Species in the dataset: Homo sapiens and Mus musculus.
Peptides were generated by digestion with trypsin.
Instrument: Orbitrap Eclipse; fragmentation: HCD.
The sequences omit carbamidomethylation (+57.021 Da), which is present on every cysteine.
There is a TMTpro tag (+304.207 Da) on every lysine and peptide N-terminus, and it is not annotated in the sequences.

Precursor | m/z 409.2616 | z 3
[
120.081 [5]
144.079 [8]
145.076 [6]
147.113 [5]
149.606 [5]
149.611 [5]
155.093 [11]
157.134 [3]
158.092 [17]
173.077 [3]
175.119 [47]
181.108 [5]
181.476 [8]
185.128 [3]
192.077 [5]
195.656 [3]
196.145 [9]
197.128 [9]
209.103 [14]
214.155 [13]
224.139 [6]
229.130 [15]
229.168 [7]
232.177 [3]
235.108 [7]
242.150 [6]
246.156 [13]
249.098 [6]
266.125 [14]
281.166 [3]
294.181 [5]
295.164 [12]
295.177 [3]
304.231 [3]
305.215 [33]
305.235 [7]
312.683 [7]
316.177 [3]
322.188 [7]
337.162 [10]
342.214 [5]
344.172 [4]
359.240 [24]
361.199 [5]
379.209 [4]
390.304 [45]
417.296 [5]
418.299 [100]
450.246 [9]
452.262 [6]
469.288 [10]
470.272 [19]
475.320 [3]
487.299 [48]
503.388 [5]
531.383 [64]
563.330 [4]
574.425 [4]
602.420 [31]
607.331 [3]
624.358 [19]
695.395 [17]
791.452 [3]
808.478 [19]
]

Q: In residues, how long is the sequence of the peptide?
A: 8 amino acid residues.

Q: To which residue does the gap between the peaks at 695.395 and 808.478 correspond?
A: Gap: 113.083 | Match: leucine or isoleucine (L/I) | Residue mass: 113.084

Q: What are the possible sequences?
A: {"ILAHQLAR": "very high, 99%"}

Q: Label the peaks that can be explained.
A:
157.134: int LA-CO
158.092: y1-NH3
175.119: y1
181.108: int AH-CO
185.128: int LA
209.103: int AH
214.155: int QL-CO
229.130: y2-NH3
242.150: int QL
246.156: y2
266.125: int HQ
305.215: intact tag
312.683: y5++
322.188: int LAH
337.162: int AHQ
342.214: y3-NH3
359.240: y3
379.209: int HQL
390.304: a1
418.299: b1
450.246: int LAHQ
469.288: y4-H2O
470.272: y4-NH3
487.299: y4
503.388: a2
531.383: b2
574.425: a3
602.420: b3
607.331: y5-NH3
624.358: y5
695.395: y6
791.452: y7-NH3
808.478: y7

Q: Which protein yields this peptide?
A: Inositol 1,4,5-trisphosphate-gated calcium channel ITPR1 (ITPR1, Q14643, Homo sapiens), residues 2166 to 2173; the same sequence is also encoded elsewhere (other genes: 3).

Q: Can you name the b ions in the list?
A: b1, b2 and b3.